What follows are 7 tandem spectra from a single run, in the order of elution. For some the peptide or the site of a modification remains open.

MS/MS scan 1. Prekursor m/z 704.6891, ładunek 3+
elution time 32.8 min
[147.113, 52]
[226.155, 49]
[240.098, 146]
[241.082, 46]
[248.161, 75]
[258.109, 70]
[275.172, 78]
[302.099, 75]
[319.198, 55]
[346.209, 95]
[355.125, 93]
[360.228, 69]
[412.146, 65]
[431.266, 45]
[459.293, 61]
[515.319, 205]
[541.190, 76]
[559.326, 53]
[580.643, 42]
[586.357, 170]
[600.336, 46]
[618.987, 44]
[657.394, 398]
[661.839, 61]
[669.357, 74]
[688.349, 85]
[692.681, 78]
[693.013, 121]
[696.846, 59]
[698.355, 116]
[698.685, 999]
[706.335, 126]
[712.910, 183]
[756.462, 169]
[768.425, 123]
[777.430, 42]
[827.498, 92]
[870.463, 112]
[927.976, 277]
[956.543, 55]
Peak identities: y1 at 147.113 | y2 at 248.161 | y3 at 319.198 | y5 at 515.319 | y6 at 586.357 | y7 at 657.394 | y8 at 756.462 | y9 at 827.498 | y10 at 956.543 | y12(2+) at 600.336 | y14(2+) at 712.910 | y15(2+) at 777.430 | y17(2+) at 870.463 | y17(3+) at 580.643 | y18(2+) at 927.976 | y18(3+) at 618.987 | b2 at 258.109 | y15-18(2+) at 768.425 | b2-18 at 240.098 | b2-17 at 241.082 | b3-18 at 355.125 | b4-18 at 412.146 | b5-18 at 541.190 | precursor-18(3+) at 698.685 | internal PK at 226.155 | internal DGE at 302.099 | internal PKKDEA at 669.357
Possible peptides:
- Q(deam)QDGEEPKKDEAVAAPVATK - 0.85
- QQ(deam)DGEEPKKDEAVAAPVATK - 0.15
The site of the modification is ambiguous.
Protein match: Failed axon connections (fax, Q95RI5) | Measured neutral mass: 2111.045 Da

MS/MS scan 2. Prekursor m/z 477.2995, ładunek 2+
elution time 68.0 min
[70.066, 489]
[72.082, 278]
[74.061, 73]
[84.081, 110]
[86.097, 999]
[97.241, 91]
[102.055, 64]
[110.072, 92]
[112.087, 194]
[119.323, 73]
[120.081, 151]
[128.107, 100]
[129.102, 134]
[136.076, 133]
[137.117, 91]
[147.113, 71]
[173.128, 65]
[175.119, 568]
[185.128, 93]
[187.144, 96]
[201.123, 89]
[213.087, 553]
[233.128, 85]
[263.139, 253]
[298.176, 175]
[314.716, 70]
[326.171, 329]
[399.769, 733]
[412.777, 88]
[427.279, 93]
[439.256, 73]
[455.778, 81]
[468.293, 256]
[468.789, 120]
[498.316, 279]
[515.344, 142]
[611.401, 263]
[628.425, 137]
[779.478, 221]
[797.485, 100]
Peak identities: y1 at 175.119 | y4 at 515.344 | y5 at 628.425 | y5(2+) at 314.716 | y7(2+) at 399.769 | b2 at 213.087 | b3 at 326.171 | b4 at 439.256 | b7 at 779.478 | y3-17 at 427.279 | y4-17 at 498.316 | y5-17 at 611.401 | a3 at 298.176 | precursor-18(2+) at 468.293 | precursor-17(2+) at 468.789 | internal LA at 185.128 | imm L/I at 86.097 | imm E at 102.055 | imm R-17 at 112.087
Possible peptides:
- (+26)-EGILALRR - 0.90
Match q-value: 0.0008 | Protein match: Chaperonin containing TCP1 subunit 6 (CCT6, Q9VXQ5) | Measured neutral mass: 952.584 Da

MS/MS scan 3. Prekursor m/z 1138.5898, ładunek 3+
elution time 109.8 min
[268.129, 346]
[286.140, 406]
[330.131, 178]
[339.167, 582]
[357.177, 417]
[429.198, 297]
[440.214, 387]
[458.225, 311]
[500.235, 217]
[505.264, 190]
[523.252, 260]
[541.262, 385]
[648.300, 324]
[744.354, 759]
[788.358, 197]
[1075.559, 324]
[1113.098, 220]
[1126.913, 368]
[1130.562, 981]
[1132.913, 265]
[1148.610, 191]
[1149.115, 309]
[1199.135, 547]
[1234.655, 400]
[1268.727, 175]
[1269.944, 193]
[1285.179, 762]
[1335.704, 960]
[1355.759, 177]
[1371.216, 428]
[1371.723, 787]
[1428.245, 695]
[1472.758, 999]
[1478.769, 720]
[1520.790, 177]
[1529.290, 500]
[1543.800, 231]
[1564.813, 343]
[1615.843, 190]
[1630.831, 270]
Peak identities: y5 at 505.264 | y12 at 1268.727 | y13 at 1355.759 | y21(2+) at 1113.098 | y22(2+) at 1148.610 | y23(2+) at 1199.135 | y24(2+) at 1234.655 | y25(2+) at 1285.179 | y26(2+) at 1335.704 | y27(2+) at 1371.216 | y28(2+) at 1428.245 | y29(2+) at 1478.769 | y30(2+) at 1529.290 | y31(2+) at 1564.813 | b3 at 286.140 | b4 at 357.177 | b5 at 458.225 | b8 at 744.354 | y30-17(2+) at 1520.790 | b3-18 at 268.129 | b4-18 at 339.167 | b5-18 at 440.214 | b6-18 at 541.262 | precursor-17(3+) at 1132.913 | y22(2+) isotope at 1149.115 | y27(2+) isotope at 1371.723
Possible peptides:
- (+26)-SATATTNATTATATTTNLTTHSPQQIALLSAAEK - 0.35
- none of these - 0.65
Measured neutral mass: 3412.748 Da

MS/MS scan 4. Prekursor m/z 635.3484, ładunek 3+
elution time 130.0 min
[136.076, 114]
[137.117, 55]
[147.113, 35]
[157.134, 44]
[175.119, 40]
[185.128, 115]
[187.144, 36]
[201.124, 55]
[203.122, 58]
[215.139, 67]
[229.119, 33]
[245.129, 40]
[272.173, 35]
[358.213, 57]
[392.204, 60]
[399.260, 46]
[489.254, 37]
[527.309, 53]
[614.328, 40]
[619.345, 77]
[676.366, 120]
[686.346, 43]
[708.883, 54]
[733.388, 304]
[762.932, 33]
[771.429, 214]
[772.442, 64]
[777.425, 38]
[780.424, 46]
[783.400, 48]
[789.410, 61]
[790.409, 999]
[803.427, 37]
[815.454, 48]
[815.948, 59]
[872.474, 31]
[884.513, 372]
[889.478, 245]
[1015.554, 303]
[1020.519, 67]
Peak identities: y1 at 185.128 | y3 at 399.260 | y5 at 619.345 | y6 at 676.366 | y7 at 733.388 | y8 at 790.409 | y9 at 889.478 | y10 at 1020.519 | b4 at 527.309 | b6 at 771.429 | b7 at 884.513 | b8 at 1015.554 | internal TI-28 at 187.144 | internal TI at 215.139 | internal PF at 245.129 | internal LPF at 358.213 | internal FLM at 392.204 | internal PFLM at 489.254 | imm Y at 136.076
Possible peptides:
- K(+8)YNLPFLMVGGGGYTIR(+10) - 0.99
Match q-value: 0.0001 | Measured neutral mass: 1903.023 Da

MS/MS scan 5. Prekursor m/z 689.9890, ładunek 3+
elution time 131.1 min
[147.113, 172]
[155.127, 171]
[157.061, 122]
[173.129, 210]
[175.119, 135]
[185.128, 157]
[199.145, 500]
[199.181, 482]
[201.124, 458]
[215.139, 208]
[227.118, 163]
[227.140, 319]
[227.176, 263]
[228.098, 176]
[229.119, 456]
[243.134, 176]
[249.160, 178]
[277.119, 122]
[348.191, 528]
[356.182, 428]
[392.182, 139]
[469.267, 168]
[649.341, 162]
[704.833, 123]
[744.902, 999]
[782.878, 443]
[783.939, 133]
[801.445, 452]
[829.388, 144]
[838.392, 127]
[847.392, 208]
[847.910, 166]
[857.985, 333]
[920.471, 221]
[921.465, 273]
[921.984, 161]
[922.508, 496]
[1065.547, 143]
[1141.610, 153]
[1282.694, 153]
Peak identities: y1 at 147.113 | y7 at 829.388 | y12(2+) at 704.833 | y14(2+) at 782.878 | y15(2+) at 847.392 | b2 at 157.061 | b3 at 228.098 | y15-18(2+) at 838.392
Possible peptides:
- (ac)-GGAFEGVIDDHVSPFGYMK - 0.35
- none of these - 0.65
Measured neutral mass: 2066.945 Da

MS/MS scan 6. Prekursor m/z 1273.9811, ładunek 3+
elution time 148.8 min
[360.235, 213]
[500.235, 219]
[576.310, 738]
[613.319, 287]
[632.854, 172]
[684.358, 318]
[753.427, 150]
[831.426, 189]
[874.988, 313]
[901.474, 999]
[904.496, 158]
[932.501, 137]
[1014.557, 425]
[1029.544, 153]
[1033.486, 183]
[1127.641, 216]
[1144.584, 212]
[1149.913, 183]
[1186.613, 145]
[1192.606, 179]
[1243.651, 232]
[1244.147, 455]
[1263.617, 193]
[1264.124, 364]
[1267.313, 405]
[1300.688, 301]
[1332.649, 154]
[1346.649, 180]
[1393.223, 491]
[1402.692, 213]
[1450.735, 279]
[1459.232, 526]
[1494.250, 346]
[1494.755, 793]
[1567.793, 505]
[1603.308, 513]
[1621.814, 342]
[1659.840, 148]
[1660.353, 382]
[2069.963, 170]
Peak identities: y3 at 360.235 | y5 at 576.310 | y8 at 901.474 | y9 at 1014.557 | y10 at 1127.641 | y11(2+) at 632.854 | y13(2+) at 753.427 | y15(2+) at 874.988 | y16(2+) at 932.501 | y18(2+) at 1029.544 | y21(2+) at 1186.613 | y22(2+) at 1243.651 | y24(2+) at 1393.223 | y25(2+) at 1450.735 | y26(2+) at 1494.250 | y27(2+) at 1567.793 | y28(2+) at 1603.308 | y29(2+) at 1659.840 | y31(3+) at 1192.606 | b4 at 500.235 | b5 at 613.319 | b6 at 684.358 | b7 at 831.426 | b9 at 1033.486 | b11 at 1332.649 | b18 at 2069.963 | b24(2+) at 1402.692 | b25(2+) at 1459.232 | b28(2+) at 1621.814 | precursor-18(3+) at 1267.313 | y22(2+) isotope at 1244.147 | y26(2+) isotope at 1494.755 | y29(2+) isotope at 1660.353
Possible peptides:
- LEEQLAFSDWINSNLGHDKDLQHLLPIDSEGKR as its M+2 isotope - 0.99
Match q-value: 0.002 | Measured neutral mass: 3818.921 Da (M+2 peak)

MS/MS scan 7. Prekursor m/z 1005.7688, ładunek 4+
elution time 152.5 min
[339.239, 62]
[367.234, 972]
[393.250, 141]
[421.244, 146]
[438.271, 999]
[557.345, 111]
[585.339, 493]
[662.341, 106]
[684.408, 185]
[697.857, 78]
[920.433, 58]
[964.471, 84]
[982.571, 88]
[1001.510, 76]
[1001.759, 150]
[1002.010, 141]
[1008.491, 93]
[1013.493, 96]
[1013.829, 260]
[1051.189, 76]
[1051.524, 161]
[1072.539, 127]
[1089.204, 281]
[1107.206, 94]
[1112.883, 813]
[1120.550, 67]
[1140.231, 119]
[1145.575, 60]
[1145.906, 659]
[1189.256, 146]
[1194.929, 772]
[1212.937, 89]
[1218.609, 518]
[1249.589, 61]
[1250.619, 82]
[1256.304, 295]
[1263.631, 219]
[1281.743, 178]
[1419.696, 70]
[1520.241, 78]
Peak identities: y5 at 662.341 | y7 at 920.433 | y9 at 1120.550 | y10 at 1249.589 | y12 at 1419.696 | y17(2+) at 1008.491 | y18(2+) at 1072.539 | y22(2+) at 1263.631 | y25(3+) at 964.471 | y26(3+) at 1013.493 | y27(3+) at 1051.189 | y28(3+) at 1089.204 | y29(3+) at 1112.883 | y30(3+) at 1145.906 | y31(3+) at 1194.929 | y32(3+) at 1218.609 | y33(3+) at 1256.304 | b3 at 367.234 | b4 at 438.271 | b5 at 585.339 | b6 at 684.408 | b9 at 982.571 | b4-17 at 421.244 | a3 at 339.239 | a5 at 557.345 | precursor-17(4+) at 1001.510 | precursor-17(4+) isotope at 1001.759 | precursor-17(4+) 2nd isotope at 1002.010 | y26(3+) isotope at 1013.829 | y27(3+) isotope at 1051.524
Possible peptides:
- (+26)-LNLAFVANLFNNHPGLDKPEQIEGLESIEETREEK - 0.90
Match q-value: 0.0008 | Measured neutral mass: 4019.046 Da

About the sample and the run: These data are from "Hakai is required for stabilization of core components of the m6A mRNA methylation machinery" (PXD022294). Organism of origin: Drosophila melanogaster. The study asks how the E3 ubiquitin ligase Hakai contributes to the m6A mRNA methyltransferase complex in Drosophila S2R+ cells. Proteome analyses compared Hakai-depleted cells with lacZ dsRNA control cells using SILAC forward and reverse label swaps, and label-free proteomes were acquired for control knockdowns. The sample: strain: S2R+; material: cells; silac mix: Hakai knockdown (heavy) vs lacZ control knockdown (light), forward. The digestion used trypsin. Run on Q Exactive Plus, fragmented with HCD.